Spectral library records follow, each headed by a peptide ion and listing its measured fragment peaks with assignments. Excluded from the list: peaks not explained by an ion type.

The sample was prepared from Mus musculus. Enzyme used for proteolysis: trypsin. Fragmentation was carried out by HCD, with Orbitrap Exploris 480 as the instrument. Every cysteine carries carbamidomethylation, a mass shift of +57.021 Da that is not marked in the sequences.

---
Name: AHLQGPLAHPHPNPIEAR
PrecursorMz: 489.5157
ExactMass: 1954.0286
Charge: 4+
peaks:
  110.072: 75.5  # imm H
  155.081: 16.5  # GP internal
  157.133: 24.6  # LA-28 internal
  175.119: 33.8  # y1
  181.109: 18.7  # a2
  184.108: 13.8  # PN-28 internal
  185.128: 17.8  # LA internal
  207.125: 22.3  # HP-28 internal
  209.104: 92.4  # b2
  212.103: 32.0  # PN internal
  235.120: 41.9  # HP internal
  246.157: 25.8  # y2
  293.173: 37.6  # y5^2
  322.188: 26.5  # b3
  375.198: 50.7  # y3
  398.718: 26.0  # y7^2
  432.238: 14.9  # b4-18
  457.574: 27.3  # b13^3
  507.269: 30.5  # b5
  515.779: 15.3  # y9^2
  580.313: 14.7  # b11^2
  585.336: 100.0  # y5
  685.856: 17.1  # b13^2
  699.373: 19.1  # y6
  717.403: 14.9  # b7
  753.409: 22.7  # y14^2
  788.445: 24.5  # b8
  796.435: 40.0  # y7
  1030.562: 15.2  # y9
Confidence in the match: secure

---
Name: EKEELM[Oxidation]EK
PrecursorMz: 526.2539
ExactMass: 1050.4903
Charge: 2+
peaks:
  129.102: 100.0  # y1-18
  130.087: 6.6  # y1-17
  147.113: 14.1  # y1
  240.134: 55.9  # b2-18
  258.145: 10.5  # b2
  276.156: 8.3  # y2
  359.193: 6.3  # a3
  369.177: 11.8  # b3-18
  387.188: 6.2  # b3
  390.169: 2.1  # ELM[Oxidation] internal
  423.191: 14.2  # y3
  429.731: 3.9  # y7-64^2
  453.219: 5.2  # y7-17^2
  461.731: 21.9  # y7^2
  472.278: 6.0  # y4-64
  494.255: 8.5  # p-64^2
  498.220: 6.4  # b4-18
  517.247: 98.6  # p-18^2
  519.211: 2.2  # EELM[Oxidation] internal
  536.275: 18.0  # y4
  601.321: 9.2  # y5-64
  611.303: 4.3  # b5-18
  647.309: 5.5  # y5-18
  665.318: 24.4  # y5
  712.349: 7.5  # b6-64
  730.362: 30.3  # y6-64
  758.340: 3.7  # b6-18
  776.350: 13.2  # b6
  794.360: 67.9  # y6
  887.380: 2.3  # b7-18
  905.393: 2.7  # b7
Confidence in the match: secure

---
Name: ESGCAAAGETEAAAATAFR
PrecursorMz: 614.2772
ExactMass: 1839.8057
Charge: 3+
peaks:
  175.119: 31.3  # y1
  487.159: 13.2  # b5-18
  494.274: 47.0  # y4
  565.309: 80.4  # y5
  636.348: 100.0  # y6
  647.247: 16.2  # b7
  707.384: 79.2  # y7
  778.423: 61.3  # y8
  833.310: 14.4  # b9
  916.349: 16.0  # b10-18
  1063.410: 16.6  # b11
Confidence in the match: secure